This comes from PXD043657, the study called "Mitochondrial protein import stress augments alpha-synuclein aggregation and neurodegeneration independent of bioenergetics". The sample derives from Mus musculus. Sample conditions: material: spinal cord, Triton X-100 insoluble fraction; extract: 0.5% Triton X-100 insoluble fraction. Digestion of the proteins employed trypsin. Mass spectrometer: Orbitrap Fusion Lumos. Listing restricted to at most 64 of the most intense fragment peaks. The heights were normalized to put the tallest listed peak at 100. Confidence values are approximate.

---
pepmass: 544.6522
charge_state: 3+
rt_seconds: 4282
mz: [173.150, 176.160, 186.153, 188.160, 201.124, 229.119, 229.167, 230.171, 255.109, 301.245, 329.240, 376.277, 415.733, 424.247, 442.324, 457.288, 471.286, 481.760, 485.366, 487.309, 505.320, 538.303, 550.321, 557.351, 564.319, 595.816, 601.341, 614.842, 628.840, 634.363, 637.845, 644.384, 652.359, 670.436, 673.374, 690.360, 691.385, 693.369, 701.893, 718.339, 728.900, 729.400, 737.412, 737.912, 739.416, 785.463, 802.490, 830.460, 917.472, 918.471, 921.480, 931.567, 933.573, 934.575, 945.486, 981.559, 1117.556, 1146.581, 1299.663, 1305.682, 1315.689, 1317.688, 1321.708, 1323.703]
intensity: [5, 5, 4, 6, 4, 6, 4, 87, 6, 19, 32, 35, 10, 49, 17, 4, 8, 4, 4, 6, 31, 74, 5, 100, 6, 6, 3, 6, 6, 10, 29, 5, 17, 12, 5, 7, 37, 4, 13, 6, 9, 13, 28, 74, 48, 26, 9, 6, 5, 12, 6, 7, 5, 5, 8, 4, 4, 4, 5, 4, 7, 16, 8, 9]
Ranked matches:
#1 [TMT6plex]-VIDIDRGEEK[TMT6plex] (confident, 99%)
Modifications: a TMT 6/10/11-plex tag on the N-terminus and a TMT 6/10/11-plex tag on K10
Molecular formula: C65[13C]8H124N16[15N]2O23
Mass error: +3.2 ppm
Bond coverage: 9 of 9
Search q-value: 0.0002
Precursor neutral mass: 1630.935 Da
Peptide ends: one end was not made by the enzyme
Peak identities: 201.124: internal-ID-CO; 229.119: internal-ID; 230.171: cleaved tag; 301.245: a1; 329.240: b1; 376.277: y1; 415.733: y5-NH3(2+); 424.247: y5(2+); 442.324: b2; 471.286: b6(2+); 481.760: y6(2+); 487.309: y2-H2O; 505.320: y2; 538.303: y7(2+); 557.351: b3; 564.319: b8(2+); 595.816: y8(2+); 628.840: b9(2+); 634.363: y3; 652.359: y9(2+); 670.436: b4; 673.374: y4-H2O; 691.385: y4; 785.463: b5; 830.460: y5-NH3; 945.486: y6-NH3; 981.559: b7-NH3